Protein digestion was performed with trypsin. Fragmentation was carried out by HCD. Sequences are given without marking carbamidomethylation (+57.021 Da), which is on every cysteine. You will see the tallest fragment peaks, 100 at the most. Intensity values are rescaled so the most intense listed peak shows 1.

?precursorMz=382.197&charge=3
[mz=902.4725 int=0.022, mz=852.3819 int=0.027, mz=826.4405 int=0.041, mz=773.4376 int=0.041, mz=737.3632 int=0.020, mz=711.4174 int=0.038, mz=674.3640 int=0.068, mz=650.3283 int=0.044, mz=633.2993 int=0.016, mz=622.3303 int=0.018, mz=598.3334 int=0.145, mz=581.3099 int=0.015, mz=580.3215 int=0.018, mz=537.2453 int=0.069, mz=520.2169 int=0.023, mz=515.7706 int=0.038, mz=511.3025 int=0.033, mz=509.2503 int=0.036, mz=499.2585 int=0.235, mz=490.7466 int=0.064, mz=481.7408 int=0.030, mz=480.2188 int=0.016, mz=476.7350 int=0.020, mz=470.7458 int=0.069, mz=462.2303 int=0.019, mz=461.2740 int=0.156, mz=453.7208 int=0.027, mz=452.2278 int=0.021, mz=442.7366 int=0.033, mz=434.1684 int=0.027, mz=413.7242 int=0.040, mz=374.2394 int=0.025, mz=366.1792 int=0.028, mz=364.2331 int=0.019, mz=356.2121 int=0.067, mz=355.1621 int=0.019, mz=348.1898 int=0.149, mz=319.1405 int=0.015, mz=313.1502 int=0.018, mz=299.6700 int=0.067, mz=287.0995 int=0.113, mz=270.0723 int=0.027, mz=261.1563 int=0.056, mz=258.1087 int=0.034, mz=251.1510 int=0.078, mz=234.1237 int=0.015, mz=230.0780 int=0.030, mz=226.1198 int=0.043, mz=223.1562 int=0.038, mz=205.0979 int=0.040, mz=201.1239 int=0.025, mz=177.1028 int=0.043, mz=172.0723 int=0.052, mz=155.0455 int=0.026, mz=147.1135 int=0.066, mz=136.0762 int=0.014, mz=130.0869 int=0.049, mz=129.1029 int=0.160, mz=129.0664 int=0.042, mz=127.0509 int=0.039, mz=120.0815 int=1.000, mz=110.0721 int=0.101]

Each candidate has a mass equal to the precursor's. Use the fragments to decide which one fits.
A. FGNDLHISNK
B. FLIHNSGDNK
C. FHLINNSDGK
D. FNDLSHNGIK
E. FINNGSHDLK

It's A: FGNDLHISNK.

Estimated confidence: almost certain
Fragment annotation:
imm. H	110.0721
imm. F	120.0815
y1-H2O	129.1029
y1-NH3	130.0869
y1	147.1135
int GN	172.0723
a2	177.1028
int IS	201.1239
b2	205.0979
int LH-CO	223.1562
int ND	230.0780
int LH	251.1510
y2	261.1563
int GND	287.0995
y5²⁺	299.6700
b3	319.1405
y3	348.1898
y6²⁺	356.2121
int LHI	364.2331
int DLH	366.1792
y7²⁺	413.7242
b4	434.1684
int HISN	452.2278
y4	461.2740
y8-NH3²⁺	462.2303
y8²⁺	470.7458
int NDLH	480.2188
y9-NH3²⁺	490.7466
y9²⁺	499.2585
y5-H2O	580.3215
y5-NH3	581.3099
y5	598.3334
y6	711.4174
y7	826.4405